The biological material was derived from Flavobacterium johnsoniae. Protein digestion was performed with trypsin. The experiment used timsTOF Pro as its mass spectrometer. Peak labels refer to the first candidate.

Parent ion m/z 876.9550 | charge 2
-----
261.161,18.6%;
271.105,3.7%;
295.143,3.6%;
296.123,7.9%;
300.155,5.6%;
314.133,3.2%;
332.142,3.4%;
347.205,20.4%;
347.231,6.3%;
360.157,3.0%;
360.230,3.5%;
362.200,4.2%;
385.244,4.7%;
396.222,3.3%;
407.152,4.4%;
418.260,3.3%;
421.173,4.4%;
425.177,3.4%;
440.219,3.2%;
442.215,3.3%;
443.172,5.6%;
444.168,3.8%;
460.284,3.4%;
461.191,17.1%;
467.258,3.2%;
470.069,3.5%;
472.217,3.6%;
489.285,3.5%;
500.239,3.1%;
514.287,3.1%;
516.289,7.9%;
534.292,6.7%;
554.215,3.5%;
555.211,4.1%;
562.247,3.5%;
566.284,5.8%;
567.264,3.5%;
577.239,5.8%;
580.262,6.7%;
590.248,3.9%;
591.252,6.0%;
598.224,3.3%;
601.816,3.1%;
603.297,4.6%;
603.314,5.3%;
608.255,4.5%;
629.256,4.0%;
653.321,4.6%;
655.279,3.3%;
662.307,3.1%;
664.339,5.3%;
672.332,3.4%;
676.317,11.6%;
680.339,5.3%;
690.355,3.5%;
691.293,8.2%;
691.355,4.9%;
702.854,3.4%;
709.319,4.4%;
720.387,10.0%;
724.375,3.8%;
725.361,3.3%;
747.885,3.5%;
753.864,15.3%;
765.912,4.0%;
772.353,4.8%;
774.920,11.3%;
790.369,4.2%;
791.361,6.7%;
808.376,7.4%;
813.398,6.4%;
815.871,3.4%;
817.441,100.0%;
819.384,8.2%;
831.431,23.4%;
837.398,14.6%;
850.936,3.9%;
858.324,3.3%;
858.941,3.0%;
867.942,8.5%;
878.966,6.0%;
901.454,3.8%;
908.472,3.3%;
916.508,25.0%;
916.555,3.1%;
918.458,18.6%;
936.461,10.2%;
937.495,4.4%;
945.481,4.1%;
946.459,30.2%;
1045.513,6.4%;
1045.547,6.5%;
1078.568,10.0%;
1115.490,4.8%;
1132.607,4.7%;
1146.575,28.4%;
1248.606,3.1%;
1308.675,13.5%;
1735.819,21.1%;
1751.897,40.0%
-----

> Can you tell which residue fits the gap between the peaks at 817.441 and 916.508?
gap=99.067; residue=valine (V); residue mass=99.068

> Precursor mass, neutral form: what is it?
Neutral mass: 1751.895 Da; formula: (m/z − 1.00728) × 2.

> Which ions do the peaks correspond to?
347.23 [y(3)] | 418.26 [y(4)] | 720.39 [y(8)] | 817.44 [y(9)] | 916.51 [y(10)] | 1045.55 [y(11)] | 1132.61 [y(12)] | 261.16 [b(2)] | 360.23 [b(3)] | 534.29 [b(5)] | 837.40 [b(8)] | 936.46 [b(9)] | 1248.61 [b(13)] | 516.29 [b(5)-H2O] | 603.31 [b(6)-H2O] | 690.36 [b(7)-H2O] | 819.38 [b(8)-H2O] | 918.46 [b(9)-H2O] | 908.47 [a(9)] | 867.94 [prec-H2O++]

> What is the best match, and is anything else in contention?
1. LFVSSSSEVPGSASASIK, probability 0.99
Another precursor seems to contribute: ETTEFTVNGQDALATR/2 at m/z 876.92, with 332.14 [b(3)] | 347.21 [y(3)] | 460.28 [y(4)] | 608.26 [b(5)] | 808.38 [b(7)] | 831.43 [y(8)]